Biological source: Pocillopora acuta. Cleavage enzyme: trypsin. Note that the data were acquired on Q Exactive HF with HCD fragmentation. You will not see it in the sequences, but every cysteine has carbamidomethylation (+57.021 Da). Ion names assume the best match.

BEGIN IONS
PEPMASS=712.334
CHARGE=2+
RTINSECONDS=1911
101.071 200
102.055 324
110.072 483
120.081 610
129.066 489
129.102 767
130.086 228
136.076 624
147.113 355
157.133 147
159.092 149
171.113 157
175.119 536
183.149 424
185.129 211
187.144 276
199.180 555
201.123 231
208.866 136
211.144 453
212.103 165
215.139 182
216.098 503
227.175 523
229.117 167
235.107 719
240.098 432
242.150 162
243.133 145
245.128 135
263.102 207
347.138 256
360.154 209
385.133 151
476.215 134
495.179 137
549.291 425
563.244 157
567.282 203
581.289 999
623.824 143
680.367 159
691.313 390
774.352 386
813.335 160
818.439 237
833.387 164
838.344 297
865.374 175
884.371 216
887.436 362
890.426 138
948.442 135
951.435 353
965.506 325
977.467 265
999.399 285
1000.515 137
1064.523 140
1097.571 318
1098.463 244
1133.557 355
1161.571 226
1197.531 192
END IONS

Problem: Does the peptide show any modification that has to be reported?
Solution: Yes, the following: oxidation on M6.

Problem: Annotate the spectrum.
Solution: y9^2+ 581.29, a2 235.11, immonium Y 136.08, immonium F 120.08, y1 175.12, immonium H 110.07, y9-64^2+ 549.29, y5 691.31, y6-64 774.35, y7-64 887.44, y7 951.44, immonium E 102.06, y9-64 1097.57, y6 838.34, y9 1161.57, b3 360.15, b2 263.10, y8 1064.52, y8-64 1000.52, y7^2+ 476.22

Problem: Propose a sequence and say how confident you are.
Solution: DFPLLM(+15.99)SHYER [0.99]

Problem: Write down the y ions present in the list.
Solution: y1, y5, y6, y7, y8 and y9.

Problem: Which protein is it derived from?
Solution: Glutathione transferase (pdam_00021221, A0A3M6TQS2, Pocillopora damicornis), residues 181 to 191; the same sequence is also encoded elsewhere (other genes: 1).